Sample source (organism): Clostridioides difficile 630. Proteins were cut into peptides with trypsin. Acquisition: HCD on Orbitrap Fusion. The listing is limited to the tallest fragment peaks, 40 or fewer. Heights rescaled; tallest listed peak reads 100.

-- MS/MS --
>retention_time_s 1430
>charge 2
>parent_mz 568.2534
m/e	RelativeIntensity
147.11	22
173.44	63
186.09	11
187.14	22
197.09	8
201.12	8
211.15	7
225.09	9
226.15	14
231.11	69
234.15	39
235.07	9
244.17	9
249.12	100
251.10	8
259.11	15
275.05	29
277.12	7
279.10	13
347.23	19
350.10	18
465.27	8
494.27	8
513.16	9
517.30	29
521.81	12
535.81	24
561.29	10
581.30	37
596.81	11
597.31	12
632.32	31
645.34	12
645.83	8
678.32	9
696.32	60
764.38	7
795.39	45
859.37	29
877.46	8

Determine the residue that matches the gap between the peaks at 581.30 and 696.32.
Gap: 115.02 | Match: aspartate (D) | Residue mass: 115.03

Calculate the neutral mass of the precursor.
1134.492 Da; that is (m/z − 1.00728) times 2.

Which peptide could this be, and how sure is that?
{"EFYDSM(ox)ISK": "99%"}

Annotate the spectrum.
147.11 (y_1) | 234.15 (y_2) | 249.12 (a_2) | 259.11 (b_2-H2O) | 277.12 (b_2) | 347.23 (y_3) | 350.10 (int DSM(ox)) | 494.27 (y_4) | 513.16 (int YDSM(ox)) | 517.30 (y_5-CH4SO) | 581.30 (y_5) | 632.32 (y_6-CH4SO) | 678.32 (y_6-H2O) | 696.32 (y_6) | 795.39 (y_7-CH4SO)

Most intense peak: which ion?
m/z: 249.12 | Ion: a_2 | Description: the first 2 residues (EF), charge 1+, minus CO